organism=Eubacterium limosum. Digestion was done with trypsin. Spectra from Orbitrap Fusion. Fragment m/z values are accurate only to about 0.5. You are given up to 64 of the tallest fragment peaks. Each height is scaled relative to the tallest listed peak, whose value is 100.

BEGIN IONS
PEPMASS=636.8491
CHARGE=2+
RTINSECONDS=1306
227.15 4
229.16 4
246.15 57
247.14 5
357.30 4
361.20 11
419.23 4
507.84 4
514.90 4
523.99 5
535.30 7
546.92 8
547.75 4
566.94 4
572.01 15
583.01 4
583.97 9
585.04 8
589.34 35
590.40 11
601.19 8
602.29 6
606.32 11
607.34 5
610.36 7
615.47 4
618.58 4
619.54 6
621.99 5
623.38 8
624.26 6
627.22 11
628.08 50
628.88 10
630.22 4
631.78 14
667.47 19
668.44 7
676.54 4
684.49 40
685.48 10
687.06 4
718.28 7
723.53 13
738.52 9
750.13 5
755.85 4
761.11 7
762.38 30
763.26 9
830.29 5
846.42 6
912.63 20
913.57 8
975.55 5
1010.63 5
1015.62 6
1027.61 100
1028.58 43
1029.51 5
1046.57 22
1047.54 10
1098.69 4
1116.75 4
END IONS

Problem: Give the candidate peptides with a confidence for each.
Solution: {"RIVVTDIDDAR": "very high"}

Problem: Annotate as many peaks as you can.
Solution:
229.16 y2-NH3
246.15 y2
361.20 y3
589.34 y5
590.40 y5 isotope
628.08 prec-H2O^2+
667.47 b6-NH3
668.44 b6-NH3 isotope
684.49 b6
685.48 b6 isotope
912.63 b8
913.57 b8 isotope
1010.63 b9-NH3
1027.61 b9
1028.58 b9 isotope
1116.75 y10

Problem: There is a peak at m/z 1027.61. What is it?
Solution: Ion: b9. m/z: 1027.61. Corresponds to the first 9 residues (RIVVTDIDD), charge 1+.

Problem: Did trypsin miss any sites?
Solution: Cleavage did not occur after R1; the total is 1.

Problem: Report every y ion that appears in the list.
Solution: y2, y3, y5 and y10.

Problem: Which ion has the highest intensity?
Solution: The peak at m/z 1027.61 is b9: the first 9 residues (RIVVTDIDD), charge 1+.